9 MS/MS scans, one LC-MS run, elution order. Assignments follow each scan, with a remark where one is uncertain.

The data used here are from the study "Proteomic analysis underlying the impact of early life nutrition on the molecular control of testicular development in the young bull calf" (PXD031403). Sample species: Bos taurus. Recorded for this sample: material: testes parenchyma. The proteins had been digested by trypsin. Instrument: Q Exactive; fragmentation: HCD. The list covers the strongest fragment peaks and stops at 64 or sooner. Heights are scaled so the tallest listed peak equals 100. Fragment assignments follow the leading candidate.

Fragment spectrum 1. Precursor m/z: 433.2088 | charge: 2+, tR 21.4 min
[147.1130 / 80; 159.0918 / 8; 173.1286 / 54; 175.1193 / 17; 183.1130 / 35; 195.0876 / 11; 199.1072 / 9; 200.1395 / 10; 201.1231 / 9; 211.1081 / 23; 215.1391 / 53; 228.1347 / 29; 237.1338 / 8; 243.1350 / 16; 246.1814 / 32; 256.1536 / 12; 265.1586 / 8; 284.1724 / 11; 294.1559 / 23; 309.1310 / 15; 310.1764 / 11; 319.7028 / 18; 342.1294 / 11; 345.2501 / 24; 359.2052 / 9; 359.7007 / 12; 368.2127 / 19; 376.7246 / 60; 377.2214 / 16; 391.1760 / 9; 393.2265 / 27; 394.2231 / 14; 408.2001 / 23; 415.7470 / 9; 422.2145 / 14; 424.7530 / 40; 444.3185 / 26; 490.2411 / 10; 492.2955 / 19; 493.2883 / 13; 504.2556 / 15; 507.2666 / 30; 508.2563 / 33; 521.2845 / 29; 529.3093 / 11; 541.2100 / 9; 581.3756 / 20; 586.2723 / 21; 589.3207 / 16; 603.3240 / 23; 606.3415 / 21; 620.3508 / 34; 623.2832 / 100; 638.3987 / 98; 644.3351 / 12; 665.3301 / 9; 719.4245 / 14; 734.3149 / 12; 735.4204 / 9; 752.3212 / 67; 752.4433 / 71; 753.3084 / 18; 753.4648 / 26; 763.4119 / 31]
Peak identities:
623.28: y5
752.32: y6
215.14: a2
508.26: y4
175.12: y1
243.14: b2
734.31: y6-H2O
490.24: y4-H2O
359.21: y3-H2O
Suggested sequence: IEDMTTR
Certainty: 99%
Observed mass: 864.403 Da
Residues whose order the peaks leave open: M4-T6
Apparently also in the isolation window: LNGHVVVK (2+, m/z 433.27): y1 147.11, b2 228.13, y2 246.18, y3 345.25, b4 422.21, y4 444.32, b5 521.28, y5 581.38, b6 620.35, y6 638.40, b7 719.42, y7 752.44

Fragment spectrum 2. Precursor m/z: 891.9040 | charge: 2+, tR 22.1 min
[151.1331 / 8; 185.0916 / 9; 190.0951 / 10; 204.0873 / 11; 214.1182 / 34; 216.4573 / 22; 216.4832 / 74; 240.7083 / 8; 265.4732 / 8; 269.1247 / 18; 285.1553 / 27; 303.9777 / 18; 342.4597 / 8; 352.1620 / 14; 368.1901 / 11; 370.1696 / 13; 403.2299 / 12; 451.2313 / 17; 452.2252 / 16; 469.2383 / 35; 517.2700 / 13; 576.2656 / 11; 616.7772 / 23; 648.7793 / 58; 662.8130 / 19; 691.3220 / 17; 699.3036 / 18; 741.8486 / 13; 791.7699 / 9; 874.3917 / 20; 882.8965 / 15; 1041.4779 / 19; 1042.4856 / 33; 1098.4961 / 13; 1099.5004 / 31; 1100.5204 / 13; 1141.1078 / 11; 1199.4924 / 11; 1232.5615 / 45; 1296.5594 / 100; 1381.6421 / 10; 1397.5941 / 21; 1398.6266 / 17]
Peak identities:
1296.56: y12
648.78: y12^2+
1232.56: y12-CH4SO
469.24: b5-H2O
214.12: b2
285.16: b3
616.78: y12-CH4SO^2+
1397.59: y13
699.30: y13^2+
882.90: precursor-H2O^2+
517.27: y5
403.23: y4
368.19: b4-H2O
1199.49: y11
Suggested sequence: VNATTPSDM[Oxidation]M[Oxidation]SVNGQAK
Certainty: 90%
Observed mass: 1781.793 Da
Residues whose order the peaks leave open: V1-N2, S7-V12, G14-K17

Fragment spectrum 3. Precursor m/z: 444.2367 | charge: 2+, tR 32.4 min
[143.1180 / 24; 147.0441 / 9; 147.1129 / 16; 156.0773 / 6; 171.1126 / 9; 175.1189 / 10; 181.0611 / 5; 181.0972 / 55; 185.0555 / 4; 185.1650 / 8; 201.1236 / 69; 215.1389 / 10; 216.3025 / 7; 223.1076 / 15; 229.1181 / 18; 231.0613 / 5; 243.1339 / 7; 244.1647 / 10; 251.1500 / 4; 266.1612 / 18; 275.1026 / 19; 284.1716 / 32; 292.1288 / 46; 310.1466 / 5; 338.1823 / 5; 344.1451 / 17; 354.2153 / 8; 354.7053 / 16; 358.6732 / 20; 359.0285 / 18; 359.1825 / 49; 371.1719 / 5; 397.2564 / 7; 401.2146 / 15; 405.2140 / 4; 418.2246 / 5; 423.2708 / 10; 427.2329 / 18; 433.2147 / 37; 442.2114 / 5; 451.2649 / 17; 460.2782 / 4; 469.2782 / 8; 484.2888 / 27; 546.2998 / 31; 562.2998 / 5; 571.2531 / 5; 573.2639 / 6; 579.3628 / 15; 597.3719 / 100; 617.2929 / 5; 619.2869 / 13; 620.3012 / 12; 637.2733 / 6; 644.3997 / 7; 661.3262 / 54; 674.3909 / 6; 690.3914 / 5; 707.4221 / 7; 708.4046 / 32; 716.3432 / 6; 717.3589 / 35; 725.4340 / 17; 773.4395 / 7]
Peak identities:
359.18: y6^2+
717.36: y6
143.12: a2
147.11: y1
620.30: y5
171.11: b2
460.28: y4
Suggested sequence: AVPC[Carbamidomethyl]LAEK
Certainty: 90%
Observed mass: 886.459 Da
Residues whose order the peaks leave open: A1-V2, L5-E7
Apparently also in the isolation window: YQLSIHK (2+, m/z 444.75): y2 284.17, b2 292.13, y3 397.26, b3 405.21, y4 484.29, y5 597.37, y6 725.43

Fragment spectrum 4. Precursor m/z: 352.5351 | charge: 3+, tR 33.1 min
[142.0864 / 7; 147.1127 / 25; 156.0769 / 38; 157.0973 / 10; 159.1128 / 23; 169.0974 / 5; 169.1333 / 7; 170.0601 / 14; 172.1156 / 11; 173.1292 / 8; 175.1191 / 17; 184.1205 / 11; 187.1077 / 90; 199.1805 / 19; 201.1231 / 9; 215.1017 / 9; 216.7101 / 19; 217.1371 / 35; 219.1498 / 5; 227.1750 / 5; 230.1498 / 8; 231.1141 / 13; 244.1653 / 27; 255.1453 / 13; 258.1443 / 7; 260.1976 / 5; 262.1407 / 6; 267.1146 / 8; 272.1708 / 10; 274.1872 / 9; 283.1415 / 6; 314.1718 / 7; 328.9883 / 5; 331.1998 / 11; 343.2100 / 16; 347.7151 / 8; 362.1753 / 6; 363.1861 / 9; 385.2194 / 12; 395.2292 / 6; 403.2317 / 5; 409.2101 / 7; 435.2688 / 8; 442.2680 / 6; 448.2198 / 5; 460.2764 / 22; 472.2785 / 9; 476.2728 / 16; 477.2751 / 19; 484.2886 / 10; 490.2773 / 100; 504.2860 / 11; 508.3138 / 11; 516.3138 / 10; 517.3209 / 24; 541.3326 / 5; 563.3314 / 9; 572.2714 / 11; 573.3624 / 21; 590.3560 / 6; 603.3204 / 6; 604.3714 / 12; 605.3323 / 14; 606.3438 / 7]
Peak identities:
156.08: y1
385.22: y3
508.31: b5-CH4SO
484.29: y4
347.72: y6^2+
362.18: b3
395.23: b4-CH4SO
Suggested sequence: M[Oxidation]ITPLVTKH
Certainty: 90%
Observed mass: 1054.583 Da
Residues whose order the peaks leave open: M1-T3, P4-L5, T7-K8

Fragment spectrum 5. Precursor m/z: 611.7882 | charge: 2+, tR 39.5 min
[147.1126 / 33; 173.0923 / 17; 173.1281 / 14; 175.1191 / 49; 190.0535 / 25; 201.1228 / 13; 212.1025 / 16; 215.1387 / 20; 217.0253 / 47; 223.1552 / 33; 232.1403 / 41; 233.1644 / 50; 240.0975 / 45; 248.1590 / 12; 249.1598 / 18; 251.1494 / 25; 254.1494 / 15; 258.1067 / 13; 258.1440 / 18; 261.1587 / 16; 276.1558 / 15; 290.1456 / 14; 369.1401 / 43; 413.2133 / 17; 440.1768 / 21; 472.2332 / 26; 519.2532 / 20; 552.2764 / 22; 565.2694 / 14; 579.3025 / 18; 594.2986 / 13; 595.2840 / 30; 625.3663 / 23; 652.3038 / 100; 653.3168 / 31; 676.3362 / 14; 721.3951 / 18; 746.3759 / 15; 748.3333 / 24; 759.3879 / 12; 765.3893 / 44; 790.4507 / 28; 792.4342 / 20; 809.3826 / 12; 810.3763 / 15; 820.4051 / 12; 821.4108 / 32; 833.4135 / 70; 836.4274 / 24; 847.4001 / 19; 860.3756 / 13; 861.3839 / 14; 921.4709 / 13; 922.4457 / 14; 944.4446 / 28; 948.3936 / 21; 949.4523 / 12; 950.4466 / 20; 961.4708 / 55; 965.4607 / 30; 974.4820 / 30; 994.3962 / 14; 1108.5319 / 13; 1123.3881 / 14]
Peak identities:
652.30: y5
175.12: y1
240.10: b2-H2O
765.39: y6
369.14: b3-H2O
965.46: y8
836.43: y7
440.18: b4-H2O
565.27: y4
290.15: y2
258.11: b2
Suggested sequence: EQEAISFQDR
Certainty: 99%
Observed mass: 1221.562 Da
Residues whose order the peaks leave open: E1-Q2, F7-Q8

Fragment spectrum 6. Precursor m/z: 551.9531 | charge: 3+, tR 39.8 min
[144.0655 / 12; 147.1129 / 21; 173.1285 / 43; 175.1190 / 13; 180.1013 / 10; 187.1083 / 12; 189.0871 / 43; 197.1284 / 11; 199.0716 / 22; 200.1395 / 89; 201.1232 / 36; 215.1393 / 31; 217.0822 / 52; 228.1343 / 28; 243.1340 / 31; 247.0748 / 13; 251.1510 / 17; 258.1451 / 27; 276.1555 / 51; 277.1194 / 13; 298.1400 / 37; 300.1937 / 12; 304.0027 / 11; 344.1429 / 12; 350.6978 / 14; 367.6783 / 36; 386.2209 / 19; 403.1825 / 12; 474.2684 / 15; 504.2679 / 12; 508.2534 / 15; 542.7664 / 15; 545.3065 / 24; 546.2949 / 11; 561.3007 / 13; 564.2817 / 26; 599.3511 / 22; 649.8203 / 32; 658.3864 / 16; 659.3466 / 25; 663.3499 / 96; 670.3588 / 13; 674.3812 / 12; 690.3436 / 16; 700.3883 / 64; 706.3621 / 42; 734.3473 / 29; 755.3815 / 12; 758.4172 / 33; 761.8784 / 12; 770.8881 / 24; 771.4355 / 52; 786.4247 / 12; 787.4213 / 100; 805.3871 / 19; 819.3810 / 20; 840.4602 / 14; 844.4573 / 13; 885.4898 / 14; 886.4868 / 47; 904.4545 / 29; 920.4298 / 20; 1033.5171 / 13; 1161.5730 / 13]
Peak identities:
276.16: y2
706.36: y11^2+
649.82: y10^2+
243.13: b2
215.14: a2
258.15: y2-H2O
770.89: y12^2+
147.11: y1
920.43: y7
819.38: y6
690.34: y5
508.25: y8-H2O^2+
561.30: y4
1033.52: y8
1161.57: y9
761.88: y12-H2O^2+
Suggested sequence: LELHQLTEEEREK
Certainty: 99%
Observed mass: 1652.837 Da
Residues whose order the peaks leave open: E10-R11
Apparently also in the isolation window: TVVAPM[Oxidation]LDSR (2+, m/z 552.79): y1 175.12, b2 201.12, b3 300.19, y6 734.35, y7 805.39, y8 904.45

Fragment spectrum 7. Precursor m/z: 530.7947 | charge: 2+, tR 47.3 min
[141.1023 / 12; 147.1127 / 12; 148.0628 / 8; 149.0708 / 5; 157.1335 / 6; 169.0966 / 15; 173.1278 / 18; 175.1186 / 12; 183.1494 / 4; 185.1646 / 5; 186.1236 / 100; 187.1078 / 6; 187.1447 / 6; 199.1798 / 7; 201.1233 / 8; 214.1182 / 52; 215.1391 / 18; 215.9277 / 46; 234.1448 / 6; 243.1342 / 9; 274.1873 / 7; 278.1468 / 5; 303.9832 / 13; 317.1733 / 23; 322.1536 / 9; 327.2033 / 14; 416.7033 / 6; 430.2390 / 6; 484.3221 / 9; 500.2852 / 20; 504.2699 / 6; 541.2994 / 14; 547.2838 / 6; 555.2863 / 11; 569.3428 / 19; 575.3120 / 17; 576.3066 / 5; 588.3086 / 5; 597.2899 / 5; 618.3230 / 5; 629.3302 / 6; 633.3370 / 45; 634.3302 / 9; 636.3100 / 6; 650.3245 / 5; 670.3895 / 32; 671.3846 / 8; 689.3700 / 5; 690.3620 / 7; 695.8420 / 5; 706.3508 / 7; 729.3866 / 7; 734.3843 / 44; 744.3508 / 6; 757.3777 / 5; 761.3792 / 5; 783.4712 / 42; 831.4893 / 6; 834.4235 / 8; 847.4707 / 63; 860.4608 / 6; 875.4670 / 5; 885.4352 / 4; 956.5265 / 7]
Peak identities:
186.12: a2
847.47: y7
214.12: b2
633.34: y5
734.38: y6
783.47: y7-CH4SO
670.39: y6-CH4SO
317.17: y5^2+
569.34: y5-CH4SO
327.20: b3
175.12: y1
Suggested sequence: NVITPLM[Oxidation]TR
Certainty: 95%
Observed mass: 1059.575 Da
Residues whose order the peaks leave open: N1-V2, P5-T8
Apparently also in the isolation window: ERETLQQMAEVTR (3+, m/z 530.94): y5 575.31, y6 706.35, b6 757.38, b7 885.44

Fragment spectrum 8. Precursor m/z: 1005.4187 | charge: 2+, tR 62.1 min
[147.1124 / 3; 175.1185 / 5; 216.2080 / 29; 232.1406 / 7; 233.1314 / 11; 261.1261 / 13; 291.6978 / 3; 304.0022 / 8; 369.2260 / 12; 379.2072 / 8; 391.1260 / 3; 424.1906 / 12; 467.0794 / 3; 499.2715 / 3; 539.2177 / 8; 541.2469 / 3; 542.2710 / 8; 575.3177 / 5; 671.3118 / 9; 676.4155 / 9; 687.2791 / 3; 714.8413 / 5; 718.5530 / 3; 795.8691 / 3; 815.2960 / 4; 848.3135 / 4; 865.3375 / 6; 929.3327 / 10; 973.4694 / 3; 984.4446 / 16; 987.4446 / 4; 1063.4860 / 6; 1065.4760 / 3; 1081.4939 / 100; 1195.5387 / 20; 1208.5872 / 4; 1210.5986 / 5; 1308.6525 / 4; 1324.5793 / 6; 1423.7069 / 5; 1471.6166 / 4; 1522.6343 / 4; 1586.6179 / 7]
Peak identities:
1081.49: y9
1195.54: y10
984.44: y8
261.13: b2
424.19: b3
233.13: a2
929.33: b7
671.31: y5
379.21: y3
539.22: b4
542.27: y4
232.14: y2
865.34: b7-CH4SO
1324.58: y11
1063.49: y9-H2O
175.12: y1
1471.62: y12
815.30: b6
1522.63: y13-CH4SO
391.13: internal M[Oxidation]EN
541.25: y9^2+
Suggested sequence: M[Oxidation]LYDM[Oxidation]ENPPTDEYFGR
Certainty: 99%
Observed mass: 2008.823 Da
Residues whose order the peaks leave open: M1-L2, P9-D11

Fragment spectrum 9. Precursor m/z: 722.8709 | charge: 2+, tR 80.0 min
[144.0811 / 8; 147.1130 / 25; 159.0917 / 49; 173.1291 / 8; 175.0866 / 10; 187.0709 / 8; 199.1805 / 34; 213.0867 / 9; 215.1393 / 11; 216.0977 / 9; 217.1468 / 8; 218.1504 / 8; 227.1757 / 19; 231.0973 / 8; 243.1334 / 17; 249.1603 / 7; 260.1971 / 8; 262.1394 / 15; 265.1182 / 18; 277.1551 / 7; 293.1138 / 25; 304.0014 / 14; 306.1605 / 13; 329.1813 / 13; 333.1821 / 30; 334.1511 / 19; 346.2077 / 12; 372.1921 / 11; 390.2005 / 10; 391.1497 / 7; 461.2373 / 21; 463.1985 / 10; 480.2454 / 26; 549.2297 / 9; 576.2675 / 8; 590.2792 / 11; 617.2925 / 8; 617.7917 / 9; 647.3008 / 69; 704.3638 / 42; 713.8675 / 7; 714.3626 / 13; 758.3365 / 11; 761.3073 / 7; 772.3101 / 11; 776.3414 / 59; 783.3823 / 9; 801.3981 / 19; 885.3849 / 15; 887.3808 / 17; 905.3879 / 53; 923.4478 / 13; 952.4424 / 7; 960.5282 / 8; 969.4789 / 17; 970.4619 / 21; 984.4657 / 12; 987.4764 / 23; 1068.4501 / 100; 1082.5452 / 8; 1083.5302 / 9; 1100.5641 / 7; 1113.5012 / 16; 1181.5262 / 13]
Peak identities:
147.11: y1
714.36: precursor-NH3^2+
260.20: y2
960.53: y8
713.87: precursor-H2O^2+
Suggested sequence: C[Carbamidomethyl]PNLDLIETEIK
Certainty: 65%
Alternatives: something unlisted, 35%
Observed mass: 1443.727 Da
Apparently also in the isolation window: LLTETENWLYEEGEDQAK (3+, m/z 723.34): y2 218.15, b2 227.18, y3 346.21, y4 461.24, y5 590.28, y6 647.30, y7 776.34, b7 801.40, y8 905.39, b8 987.48, y9 1068.45, b9 1100.56, y10 1181.53